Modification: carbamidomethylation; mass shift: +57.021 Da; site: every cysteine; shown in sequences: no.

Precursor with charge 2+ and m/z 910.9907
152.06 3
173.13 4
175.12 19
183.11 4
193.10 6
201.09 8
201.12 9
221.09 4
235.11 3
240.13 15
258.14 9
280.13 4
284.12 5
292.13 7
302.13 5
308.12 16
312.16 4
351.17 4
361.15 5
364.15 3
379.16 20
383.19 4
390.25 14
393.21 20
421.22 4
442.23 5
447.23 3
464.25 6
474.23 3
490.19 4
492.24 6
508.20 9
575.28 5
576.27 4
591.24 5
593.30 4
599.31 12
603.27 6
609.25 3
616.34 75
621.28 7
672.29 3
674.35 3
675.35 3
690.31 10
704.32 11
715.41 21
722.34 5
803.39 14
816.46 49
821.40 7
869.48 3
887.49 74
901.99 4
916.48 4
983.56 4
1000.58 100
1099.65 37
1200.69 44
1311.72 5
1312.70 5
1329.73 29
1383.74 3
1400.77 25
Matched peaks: {"a2": 173.13, "y1": 175.12, "b2-18": 183.11, "GY-28 internal": 193.10, "AE internal": 201.09, "b2": 201.12, "GY internal": 221.09, "YA internal": 235.11, "b3-18": 240.13, "b3": 258.14, "AET-18 internal": 284.12, "GYA internal": 292.13, "AET internal": 302.13, "SGY internal": 308.12, "YAE internal": 364.15, "SGYA internal": 379.16, "y3": 390.25, "PESK internal": 442.23, "a5": 464.25, "b5-18": 474.23, "b5": 492.24, "a6": 593.30, "y5-17": 599.31, "b6-18": 603.27, "y5": 616.34, "b6": 621.28, "b7-18": 704.32, "y6": 715.41, "b7": 722.34, "b8-18": 803.39, "y7": 816.46, "b8": 821.40, "y8-18": 869.48, "y8": 887.49, "prec-18(2+)": 901.99, "b9-18": 916.48, "y9-17": 983.56, "y9": 1000.58, "y10": 1099.65, "y11": 1200.69, "y12-18": 1311.72, "y12-17": 1312.70, "y12": 1329.73, "y13-17": 1383.74, "y13": 1400.77}
Interpretation: LSGYAETVLATVPESKR
Certainty: 99%
Chemical formula: C80H133N21O27
Error: -0.6 ppm
Bonds covered: 13 of 16
From protein: Manganese ABC transporter, periplasmic protein (sitA, Q5LN46)
Residues the ladder does not order: L1-S2, P13-E14, S15-K16

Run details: Species listed for the study: Alteromonas macleodii and Ruegeria pomeroyi DSS-3. Sample conditions: strain: DSS-3; material: cells; medium: glucose + acetate. Enzymatic digestion was performed using trypsin. Measurements were performed with Orbitrap Fusion as the instrument.